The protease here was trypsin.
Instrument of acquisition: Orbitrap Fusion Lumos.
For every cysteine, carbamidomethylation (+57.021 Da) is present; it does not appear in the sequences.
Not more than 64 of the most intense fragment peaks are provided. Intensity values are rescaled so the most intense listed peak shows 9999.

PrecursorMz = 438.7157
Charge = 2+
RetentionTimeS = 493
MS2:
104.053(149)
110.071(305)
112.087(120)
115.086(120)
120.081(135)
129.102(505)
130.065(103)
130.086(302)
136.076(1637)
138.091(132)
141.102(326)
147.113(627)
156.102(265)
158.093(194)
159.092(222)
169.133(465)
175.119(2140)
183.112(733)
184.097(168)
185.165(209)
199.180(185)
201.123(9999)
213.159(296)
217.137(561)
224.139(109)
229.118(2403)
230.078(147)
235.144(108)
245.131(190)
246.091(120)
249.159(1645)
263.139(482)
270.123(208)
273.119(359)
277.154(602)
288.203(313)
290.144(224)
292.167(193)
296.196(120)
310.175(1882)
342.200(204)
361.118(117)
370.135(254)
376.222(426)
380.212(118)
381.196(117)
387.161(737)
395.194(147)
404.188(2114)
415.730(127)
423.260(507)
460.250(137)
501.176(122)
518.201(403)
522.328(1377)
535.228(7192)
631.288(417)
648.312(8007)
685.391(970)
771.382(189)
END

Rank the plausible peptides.
#1 DLLMNDR, 0.99

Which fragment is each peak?
- y1, 175.119
- y2, 290.144
- y3, 404.188
- y4, 535.228
- y5, 648.312
- b2, 229.118
- b3, 342.200
- y1-NH3, 158.093
- y2-NH3, 273.119
- y3-NH3, 387.161
- y4-NH3, 518.201
- y5-NH3, 631.288
- a2, 201.123
- internal LM-CO, 217.137
- internal ND, 230.078
- internal LM, 245.131
- internal MN, 246.091
- internal MND, 361.118
- immonium M, 104.053
- immonium R-NH3, 112.087